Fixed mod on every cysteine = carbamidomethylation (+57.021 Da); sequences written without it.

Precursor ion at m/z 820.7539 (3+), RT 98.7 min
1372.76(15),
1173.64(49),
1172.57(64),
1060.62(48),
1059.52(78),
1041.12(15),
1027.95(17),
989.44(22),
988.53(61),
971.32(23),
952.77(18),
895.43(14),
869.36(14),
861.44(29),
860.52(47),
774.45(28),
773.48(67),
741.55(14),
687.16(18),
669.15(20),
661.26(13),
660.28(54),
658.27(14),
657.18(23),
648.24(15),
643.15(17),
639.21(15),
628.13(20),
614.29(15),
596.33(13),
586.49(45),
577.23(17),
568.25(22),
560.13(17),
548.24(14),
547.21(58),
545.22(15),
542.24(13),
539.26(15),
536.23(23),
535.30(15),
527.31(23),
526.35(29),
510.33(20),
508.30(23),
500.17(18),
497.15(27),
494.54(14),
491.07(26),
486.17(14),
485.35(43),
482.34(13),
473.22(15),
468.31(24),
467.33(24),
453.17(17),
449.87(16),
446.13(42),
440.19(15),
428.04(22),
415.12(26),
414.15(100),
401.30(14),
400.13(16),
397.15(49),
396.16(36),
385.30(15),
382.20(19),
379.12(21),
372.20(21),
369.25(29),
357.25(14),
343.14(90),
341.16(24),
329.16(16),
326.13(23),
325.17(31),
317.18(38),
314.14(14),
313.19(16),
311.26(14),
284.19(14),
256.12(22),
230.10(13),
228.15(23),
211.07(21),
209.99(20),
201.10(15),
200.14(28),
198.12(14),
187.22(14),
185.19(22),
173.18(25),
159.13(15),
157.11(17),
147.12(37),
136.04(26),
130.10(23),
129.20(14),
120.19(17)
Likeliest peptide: [Acetyl]-ANDAAGDGTTTATVLAQSIITEGLK (confidence 0.45); or other (confidence 0.55)
Measured neutral mass: 2459.240 Da
Assignments: 130.10 y1-NH3; 147.12 y1; 200.14 a2; 209.99 b2-H2O; 211.07 b2-NH3; 228.15 b2; 317.18 y3; 325.17 b3-H2O; 343.14 b3; 396.16 b4-H2O; 397.15 b4-NH3; 414.15 b4; 415.12 b4 13C; 446.13 y4; 485.35 b5; 486.17 b5 13C; 542.24 b6; 547.21 y5; 548.24 y5 13C; 586.49 b13-H2O++; 639.21 b7-H2O; 657.18 b7; 660.28 y6; 661.26 y6 13C; 687.16 y13++; 773.48 y7; 774.45 y7 13C; 860.52 y8; 861.44 y8 13C; 988.53 y9; 989.44 y9 13C; 1059.52 y10 or y22++; 1172.57 y11; 1173.64 y11 13C; 1372.76 y13

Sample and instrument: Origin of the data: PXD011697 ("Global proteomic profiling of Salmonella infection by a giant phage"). The material is from Salmonella phage SPN3US. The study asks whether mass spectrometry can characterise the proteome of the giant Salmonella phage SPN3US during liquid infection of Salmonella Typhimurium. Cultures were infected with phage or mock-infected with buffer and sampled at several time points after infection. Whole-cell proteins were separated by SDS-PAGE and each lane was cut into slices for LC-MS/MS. The sample: material: cells; medium: M9CA medium with glucose. Enzyme: trypsin. Spectra were acquired on Orbitrap Fusion Lumos. Fragment m/z values are accurate only to about 0.5.